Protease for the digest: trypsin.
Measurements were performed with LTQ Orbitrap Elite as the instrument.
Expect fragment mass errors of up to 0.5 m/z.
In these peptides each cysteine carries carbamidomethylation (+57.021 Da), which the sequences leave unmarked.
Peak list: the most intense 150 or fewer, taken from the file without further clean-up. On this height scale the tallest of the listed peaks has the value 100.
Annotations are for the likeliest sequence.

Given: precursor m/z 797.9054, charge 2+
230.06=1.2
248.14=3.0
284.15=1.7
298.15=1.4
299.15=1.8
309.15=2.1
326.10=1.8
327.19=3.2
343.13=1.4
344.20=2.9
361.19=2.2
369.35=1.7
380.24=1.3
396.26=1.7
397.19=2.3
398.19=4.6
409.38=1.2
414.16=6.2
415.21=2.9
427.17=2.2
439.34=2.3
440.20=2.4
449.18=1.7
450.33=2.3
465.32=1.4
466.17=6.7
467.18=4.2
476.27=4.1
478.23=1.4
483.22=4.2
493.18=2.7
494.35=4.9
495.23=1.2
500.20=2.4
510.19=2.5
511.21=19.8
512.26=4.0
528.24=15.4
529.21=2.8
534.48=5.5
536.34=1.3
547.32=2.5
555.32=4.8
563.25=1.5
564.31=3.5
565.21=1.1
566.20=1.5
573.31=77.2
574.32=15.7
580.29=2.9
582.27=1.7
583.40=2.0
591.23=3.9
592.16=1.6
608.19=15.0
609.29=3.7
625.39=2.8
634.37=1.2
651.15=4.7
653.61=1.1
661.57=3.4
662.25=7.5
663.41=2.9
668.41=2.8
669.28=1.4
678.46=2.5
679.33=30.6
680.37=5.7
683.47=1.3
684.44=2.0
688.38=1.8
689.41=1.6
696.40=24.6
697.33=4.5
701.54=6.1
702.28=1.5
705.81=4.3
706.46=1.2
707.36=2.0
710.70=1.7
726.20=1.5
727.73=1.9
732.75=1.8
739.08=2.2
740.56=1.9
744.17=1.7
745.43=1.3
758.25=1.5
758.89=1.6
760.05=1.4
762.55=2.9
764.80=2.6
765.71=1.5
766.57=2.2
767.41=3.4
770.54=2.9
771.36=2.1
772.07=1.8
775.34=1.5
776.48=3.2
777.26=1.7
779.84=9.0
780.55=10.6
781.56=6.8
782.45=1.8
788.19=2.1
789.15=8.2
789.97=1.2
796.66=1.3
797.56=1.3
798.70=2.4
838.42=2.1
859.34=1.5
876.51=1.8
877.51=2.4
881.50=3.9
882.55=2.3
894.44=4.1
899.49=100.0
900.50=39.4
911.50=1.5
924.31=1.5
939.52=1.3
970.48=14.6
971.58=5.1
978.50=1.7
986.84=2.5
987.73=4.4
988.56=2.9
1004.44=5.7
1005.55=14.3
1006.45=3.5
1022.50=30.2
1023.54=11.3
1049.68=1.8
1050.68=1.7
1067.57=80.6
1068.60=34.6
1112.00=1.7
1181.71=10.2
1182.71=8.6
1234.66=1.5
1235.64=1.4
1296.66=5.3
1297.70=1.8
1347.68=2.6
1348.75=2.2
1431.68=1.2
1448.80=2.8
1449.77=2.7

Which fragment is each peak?
y2 +TK 248.14 | y3 +L 361.19 | y4 +D 476.27 | y5 +P 573.31 | y8 +PTQ 899.49 | y9 +A 970.48 | y10 +P 1067.57 | y11 +N 1181.71 | y12 +D 1296.66 | y13++ +N 705.81 | b4 414.16 | b5 +N 528.24 | b6 +P 625.39 | b7 +A 696.40 | b9 +PT 894.44 | b10 +Q 1022.50 | b13 +PDL 1347.68 | b14 +T 1448.80 | y3-NH3 344.20 | y5-H2O 555.32 | y6-NH3 684.44 | y8-H2O 881.50 | b4-NH3 397.19 | b5-H2O 510.19 | b5-NH3 511.21 | b6-NH3 608.19 | b7-NH3 679.33 | b9-NH3 877.51 | b10-H2O 1004.44 | b10-NH3 1005.55 | a5 500.20 | parent-H2O++ 789.15 | b5-NH3 M+1 512.26 | b5 M+1 529.21 | y5 M+1 574.32 | b6-NH3 M+1 609.29 | b7-NH3 M+1 680.37 | b7 M+1 697.33 | y8 M+1 900.50 | y9 M+1 971.58 | b10-NH3 M+1 1006.45 | b10 M+1 1023.54 | y10 M+1 1068.60 | y11 M+1 1182.71 | y12 M+1 1297.70 | b13 M+1 1348.75 | b14 M+1 1449.77

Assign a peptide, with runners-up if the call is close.
ALNDNPAPTQPDLTK - 99%

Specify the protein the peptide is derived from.
G domain-containing protein (Tb09.211.3900, Q38DB9), residues 563 to 577.

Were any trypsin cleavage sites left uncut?
None.